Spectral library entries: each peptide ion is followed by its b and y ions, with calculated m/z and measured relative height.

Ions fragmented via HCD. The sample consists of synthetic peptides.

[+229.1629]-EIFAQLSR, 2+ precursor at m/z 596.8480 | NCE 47
175.119 : 70% "y1"
262.151 : 15% "y2"
359.213 : 100% "b1"
375.235 : 9% "y3"
472.297 : 79% "b2"
503.294 : 5% "y4"
574.331 : 7% "y5"
619.365 : 68% "b3"
690.402 : 33% "b4"
721.399 : 7% "y6"
818.461 : 11% "b5"
834.483 : 9% "y7"

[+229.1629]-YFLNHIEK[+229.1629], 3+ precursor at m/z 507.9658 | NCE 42
376.276 : 50% "y1"
378.234 : 4% "y4(2+)"
393.234 : 51% "b1"
452.748 : 5% "b5(2+)"
505.318 : 100% "y2"
540.302 : 67% "b2"
618.402 : 42% "y3"
653.386 : 46% "b3"
755.461 : 4% "y4"
767.429 : 74% "b4"
904.488 : 2% "b5"

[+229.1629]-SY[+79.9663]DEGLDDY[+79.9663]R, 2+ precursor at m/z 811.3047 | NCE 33
175.119 : 20% "y1"
317.202 : 7% "b1"
418.149 : 100% "y2"
533.176 : 32% "y3"
560.232 : 4% "b2"
648.203 : 6% "y4"
675.259 : 36% "b3"
761.287 : 2% "y5"
804.301 : 14% "b4"
818.308 : 14% "y6"
861.323 : 7% "b5"
947.351 : 13% "y7"
974.407 : 9% "b6"
1062.378 : 3% "y8"
1089.434 : 20% "b7"
1204.461 : 41% "b8"